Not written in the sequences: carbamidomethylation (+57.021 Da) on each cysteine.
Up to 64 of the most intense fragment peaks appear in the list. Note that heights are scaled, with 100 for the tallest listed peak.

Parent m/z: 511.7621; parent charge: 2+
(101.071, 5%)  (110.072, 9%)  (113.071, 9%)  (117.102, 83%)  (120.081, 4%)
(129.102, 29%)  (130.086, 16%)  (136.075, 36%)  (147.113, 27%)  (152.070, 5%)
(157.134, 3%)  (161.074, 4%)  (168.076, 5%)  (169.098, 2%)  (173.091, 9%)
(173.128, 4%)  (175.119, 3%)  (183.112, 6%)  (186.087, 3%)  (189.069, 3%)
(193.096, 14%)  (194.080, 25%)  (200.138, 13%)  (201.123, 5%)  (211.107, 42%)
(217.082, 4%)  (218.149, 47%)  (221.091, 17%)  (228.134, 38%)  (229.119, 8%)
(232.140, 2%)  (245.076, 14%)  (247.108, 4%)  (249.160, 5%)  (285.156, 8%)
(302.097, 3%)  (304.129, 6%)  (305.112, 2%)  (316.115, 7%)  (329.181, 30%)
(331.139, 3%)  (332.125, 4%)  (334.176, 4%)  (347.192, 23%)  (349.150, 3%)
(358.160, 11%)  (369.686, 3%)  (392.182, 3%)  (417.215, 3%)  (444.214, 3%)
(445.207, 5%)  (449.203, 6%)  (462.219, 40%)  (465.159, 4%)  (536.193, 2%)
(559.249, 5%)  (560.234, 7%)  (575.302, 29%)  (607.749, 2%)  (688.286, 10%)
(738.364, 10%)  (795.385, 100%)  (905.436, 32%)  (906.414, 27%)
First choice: VQGYLDEAK
Confidence in the match: 99%
Mass error: +1.6 ppm
Cleavages seen: 7 of 8
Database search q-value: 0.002
Observed mass: 1021.510 Da
Order taken from the database: V1-Q2
Labelled peaks:
147.11 → y1
218.15 → y2
347.19 → y3
462.22 → y4
575.30 → y5
738.36 → y6
369.69 → y6++
795.39 → y7
228.13 → b2
285.16 → b3
129.10 → y1-H2O
130.09 → y1-NH3
201.12 → y2-NH3
329.18 → y3-H2O
905.44 → y8-H2O
906.41 → y8-NH3
211.11 → b2-NH3
200.14 → a2
186.09 → int QG
193.10 → int GY-CO
217.08 → int DE-CO
221.09 → int GY
229.12 → int LD
245.08 → int DE
316.12 → int DEA
334.18 → int GYL
349.15 → int QGY
358.16 → int LDE
392.18 → int YLD
449.20 → int GYLD
101.07 → immonium Q
136.08 → immonium Y

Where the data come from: The sample was digested using trypsin. Recorded on Q Exactive. Multiply charged fragments may be listed at their singly charged m/z, since the data were charge-deconvoluted.